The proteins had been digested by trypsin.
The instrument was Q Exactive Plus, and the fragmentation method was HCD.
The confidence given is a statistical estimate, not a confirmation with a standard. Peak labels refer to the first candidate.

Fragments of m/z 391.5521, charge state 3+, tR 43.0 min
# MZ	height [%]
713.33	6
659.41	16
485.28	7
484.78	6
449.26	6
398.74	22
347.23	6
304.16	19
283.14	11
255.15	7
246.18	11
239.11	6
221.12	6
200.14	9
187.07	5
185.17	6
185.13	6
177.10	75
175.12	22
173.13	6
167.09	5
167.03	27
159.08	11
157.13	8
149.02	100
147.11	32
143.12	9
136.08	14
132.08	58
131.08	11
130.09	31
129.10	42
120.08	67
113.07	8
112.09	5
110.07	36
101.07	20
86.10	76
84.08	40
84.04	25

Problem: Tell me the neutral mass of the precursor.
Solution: 1171.634 Da = 3 × (m/z − 1.00728).

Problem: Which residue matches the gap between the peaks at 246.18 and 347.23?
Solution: Gap 101.05: threonine (T), residue mass 101.05.

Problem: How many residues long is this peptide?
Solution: Number of residues: 11.

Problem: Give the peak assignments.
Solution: y_1 (147.11), y_2 (246.18), y_3 (347.23), y_7 (659.41), y_8(2+) (398.74), y_9(2+) (449.26), y_10(2+) (484.78), b_7 (713.33), y_1-18 (129.10), y_1-17 (130.09), a_1 (177.10), internal AL-28 (157.13), internal AL (185.13), internal TH (239.11), K-17 immonium (84.08), L/I immonium (86.10), H immonium (110.07), F immonium (120.08), y_10(2+) M+1 (485.28)

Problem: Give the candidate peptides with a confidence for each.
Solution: {"[Carbamidomethyl]-FATHGAALTVK": "probable"}

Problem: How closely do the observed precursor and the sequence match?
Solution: The calculated value is m/z 391.5523, and the resulting error is -0.4 ppm.

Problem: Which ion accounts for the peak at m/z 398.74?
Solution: Assignment for m/z 398.74: y_8(2+), i.e. the last 8 residues (HGAALTVK), charge 2+.